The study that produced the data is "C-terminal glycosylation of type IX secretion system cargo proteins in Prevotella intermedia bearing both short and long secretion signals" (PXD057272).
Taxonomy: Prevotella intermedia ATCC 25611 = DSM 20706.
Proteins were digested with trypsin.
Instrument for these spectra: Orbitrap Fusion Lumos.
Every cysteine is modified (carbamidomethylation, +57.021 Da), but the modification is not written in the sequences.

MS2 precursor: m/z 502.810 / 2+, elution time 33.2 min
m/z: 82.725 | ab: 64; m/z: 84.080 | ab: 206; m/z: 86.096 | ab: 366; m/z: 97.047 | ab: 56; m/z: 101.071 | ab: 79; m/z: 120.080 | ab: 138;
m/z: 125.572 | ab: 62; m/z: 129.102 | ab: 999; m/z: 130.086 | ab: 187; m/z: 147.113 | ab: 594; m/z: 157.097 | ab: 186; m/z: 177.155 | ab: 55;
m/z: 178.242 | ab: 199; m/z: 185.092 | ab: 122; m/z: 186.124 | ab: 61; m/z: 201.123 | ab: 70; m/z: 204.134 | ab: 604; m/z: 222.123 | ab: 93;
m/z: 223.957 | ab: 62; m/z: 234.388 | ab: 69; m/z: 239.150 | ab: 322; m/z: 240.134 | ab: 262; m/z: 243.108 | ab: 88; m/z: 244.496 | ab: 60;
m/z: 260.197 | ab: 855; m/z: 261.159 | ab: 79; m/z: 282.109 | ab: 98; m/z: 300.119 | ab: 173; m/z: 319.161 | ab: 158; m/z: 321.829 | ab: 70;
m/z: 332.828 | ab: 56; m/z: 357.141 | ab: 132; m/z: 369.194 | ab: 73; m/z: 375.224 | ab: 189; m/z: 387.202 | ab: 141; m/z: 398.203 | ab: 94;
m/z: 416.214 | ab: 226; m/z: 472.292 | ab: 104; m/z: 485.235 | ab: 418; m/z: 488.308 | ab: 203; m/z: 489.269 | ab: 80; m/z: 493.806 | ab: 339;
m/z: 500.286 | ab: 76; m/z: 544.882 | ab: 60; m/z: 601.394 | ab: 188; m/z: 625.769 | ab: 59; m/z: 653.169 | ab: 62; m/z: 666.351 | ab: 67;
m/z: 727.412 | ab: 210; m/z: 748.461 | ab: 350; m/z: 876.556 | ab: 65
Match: QKFILDLK (confidence 99%)
Mods: none; Bond coverage: 7 of 7; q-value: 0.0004; Observed mass: 1003.605 Da; Order not shown by the fragments: none
Fragment assignments:
* 84.080 = Imm-K-NH3
* 86.096 = Imm-L/I
* 101.071 = a1
* 120.080 = Imm-F
* 129.102 = y1-H2O
* 130.086 = y1-NH3
* 147.113 = y1
* 239.150 = b2-H2O
* 240.134 = b2-NH3
* 260.197 = y2
* 261.159 = internal FI
* 375.224 = y3
* 387.202 = b3-NH3
* 488.308 = y4
* 489.269 = internal FILD
* 493.806 = precursor-H2O++
* 500.286 = b4-NH3
* 601.394 = y5
* 727.412 = b6-H2O
* 748.461 = y6
* 876.556 = y7